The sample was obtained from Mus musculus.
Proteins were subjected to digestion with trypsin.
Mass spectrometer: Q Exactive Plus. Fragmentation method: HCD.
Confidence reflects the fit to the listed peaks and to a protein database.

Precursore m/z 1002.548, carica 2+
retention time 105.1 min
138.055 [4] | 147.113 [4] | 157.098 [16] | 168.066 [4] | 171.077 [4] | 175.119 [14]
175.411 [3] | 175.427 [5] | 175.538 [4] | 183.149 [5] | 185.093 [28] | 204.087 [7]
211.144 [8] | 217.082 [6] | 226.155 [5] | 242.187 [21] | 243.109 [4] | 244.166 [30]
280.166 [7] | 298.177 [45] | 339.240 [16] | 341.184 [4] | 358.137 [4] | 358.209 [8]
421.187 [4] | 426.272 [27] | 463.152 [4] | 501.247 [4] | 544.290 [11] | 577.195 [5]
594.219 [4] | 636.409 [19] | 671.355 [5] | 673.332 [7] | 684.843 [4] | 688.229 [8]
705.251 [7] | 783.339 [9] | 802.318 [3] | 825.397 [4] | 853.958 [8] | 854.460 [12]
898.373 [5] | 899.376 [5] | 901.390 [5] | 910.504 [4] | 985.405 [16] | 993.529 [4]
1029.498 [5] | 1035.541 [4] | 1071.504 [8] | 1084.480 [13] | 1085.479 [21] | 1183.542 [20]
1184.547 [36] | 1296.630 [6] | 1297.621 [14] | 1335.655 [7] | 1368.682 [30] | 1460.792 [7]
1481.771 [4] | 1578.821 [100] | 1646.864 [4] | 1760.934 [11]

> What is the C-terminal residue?
K, lysine.

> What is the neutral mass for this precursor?
2003.081 Da [(m/z − 1.00728) × 2].

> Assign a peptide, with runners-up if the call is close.
SPLKPLPLEEQVEWNPK, probability 99%

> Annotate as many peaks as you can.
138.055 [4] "unknown" | 147.113 [4] "y_1" | 157.098 [16] "a_2" | 168.066 [4] "unknown" | 171.077 [4] "unknown" | 175.119 [14] "unknown"
175.411 [3] "unknown" | 175.427 [5] "unknown" | 175.538 [4] "unknown" | 183.149 [5] "internal PL-CO" | 185.093 [28] "b_2" | 204.087 [7] "unknown"
211.144 [8] "internal PL" | 217.082 [6] "unknown" | 226.155 [5] "y_2-H2O" | 242.187 [21] "internal LK" | 243.109 [4] "unknown" | 244.166 [30] "y_2"
280.166 [7] "b_3-H2O" | 298.177 [45] "b_3" | 339.240 [16] "internal PLK" | 341.184 [4] "y_3-NH3" | 358.137 [4] "unknown" | 358.209 [8] "y_3"
421.187 [4] "unknown" | 426.272 [27] "b_4" | 463.152 [4] "unknown" | 501.247 [4] "unknown" | 544.290 [11] "y_4" | 577.195 [5] "unknown"
594.219 [4] "unknown" | 636.409 [19] "b_6" | 671.355 [5] "unknown" | 673.332 [7] "y_5" | 684.843 [4] "y_11++" | 688.229 [8] "unknown"
705.251 [7] "unknown" | 783.339 [9] "unknown" | 802.318 [3] "unknown" | 825.397 [4] "unknown" | 853.958 [8] "y_14++" | 854.460 [12] "y_14++ 13C"
898.373 [5] "unknown" | 899.376 [5] "unknown" | 901.390 [5] "unknown" | 910.504 [4] "y_15++" | 985.405 [16] "unknown" | 993.529 [4] "unknown"
1029.498 [5] "y_8" | 1035.541 [4] "unknown" | 1071.504 [8] "unknown" | 1084.480 [13] "unknown" | 1085.479 [21] "unknown" | 1183.542 [20] "unknown"
1184.547 [36] "unknown" | 1296.630 [6] "unknown" | 1297.621 [14] "unknown" | 1335.655 [7] "unknown" | 1368.682 [30] "y_11" | 1460.792 [7] "b_13"
1481.771 [4] "y_12" | 1578.821 [100] "y_13" | 1646.864 [4] "unknown" | 1760.934 [11] "b_15"

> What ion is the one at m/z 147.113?
The peak at m/z 147.113 is the ion y_1, which here means the last residue (K), charge 1+.

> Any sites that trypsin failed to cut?
None were missed.

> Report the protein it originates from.
Lysophosphatidic acid phosphatase type 6 (Acp6, Q8BP40), residues 56 to 72.

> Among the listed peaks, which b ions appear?
b2, b3, b4, b6, b13 and b15.